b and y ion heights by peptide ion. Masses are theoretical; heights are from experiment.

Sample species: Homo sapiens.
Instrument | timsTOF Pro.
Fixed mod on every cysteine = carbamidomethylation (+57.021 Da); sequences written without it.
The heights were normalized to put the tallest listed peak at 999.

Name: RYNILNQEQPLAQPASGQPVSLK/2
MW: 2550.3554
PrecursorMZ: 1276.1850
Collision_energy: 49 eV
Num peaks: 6
347.23 797 y(3)
543.35 712 y(5)
660.38 999 b(5)
774.43 733 b(6)
983.55 521 y(10)
1031.53 436 b(8)

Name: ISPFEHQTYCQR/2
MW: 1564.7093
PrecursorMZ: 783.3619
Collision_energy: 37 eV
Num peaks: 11
463.21 912 y(3)
574.29 981 b(5)
626.27 643 y(4)
727.32 443 y(5)
855.38 521 y(6)
940.45 599 b(8)
992.44 999 y(7)
1103.52 417 b(9)
1121.48 791 y(8)
1268.55 469 y(9)
1365.60 782 y(10)

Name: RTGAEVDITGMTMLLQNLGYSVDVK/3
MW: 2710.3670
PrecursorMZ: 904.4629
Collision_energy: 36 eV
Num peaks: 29
361.21 386 y(3)
460.28 415 y(4)
472.25 444 b(9)^2
547.31 617 y(5)
566.28 304 b(11)^2
616.80 765 b(12)^2
618.34 395 y(11)^2
710.37 444 y(6)
729.35 415 b(7)
738.86 452 b(14)^2
767.39 234 y(7)
790.92 329 y(14)^2
795.40 263 b(15)^2
842.44 284 b(8)
880.48 210 y(8)
916.46 370 b(17)^2
943.48 218 b(9)
973.00 386 b(18)^2
994.52 999 y(9)
1000.51 37 b(10)
1001.51 321 b(19)^2
1122.58 481 y(10)
1126.56 403 b(21)^2
1131.55 201 b(11)
1163.59 300 y(21)^2
1232.59 37 b(12)
1233.60 181 b(23)^2
1283.14 325 b(24)^2
1363.63 160 b(13)

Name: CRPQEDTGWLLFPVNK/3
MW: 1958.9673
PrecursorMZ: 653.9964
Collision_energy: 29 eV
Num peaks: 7
444.19 947 b(7)^2
457.28 968 y(4)
604.35 656 y(5)
717.43 645 y(6)
830.51 999 y(7)
944.39 749 b(8)
1073.61 884 y(9)

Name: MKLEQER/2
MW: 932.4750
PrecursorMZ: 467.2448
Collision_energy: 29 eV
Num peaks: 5
432.22 43 y(3)
502.27 422 b(4)
561.26 332 y(4)
674.35 999 y(5)
802.44 426 y(6)

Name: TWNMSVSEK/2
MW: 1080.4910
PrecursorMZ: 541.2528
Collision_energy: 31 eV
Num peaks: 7
288.13 455 b(2)
363.19 622 y(3)
402.18 999 b(3)
462.26 557 y(4)
549.29 490 y(5)
680.33 574 y(6)
794.37 520 y(7)

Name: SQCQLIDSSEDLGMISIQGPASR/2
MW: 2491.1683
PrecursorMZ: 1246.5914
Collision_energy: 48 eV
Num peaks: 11
430.24 264 y(4)
487.26 264 y(5)
615.32 685 y(6)
617.27 558 b(5)
728.40 225 y(7)
730.36 627 b(6)
815.44 715 y(8)
845.38 353 b(7)
928.52 294 y(9)
1263.52 999 b(11)
1344.69 637 y(13)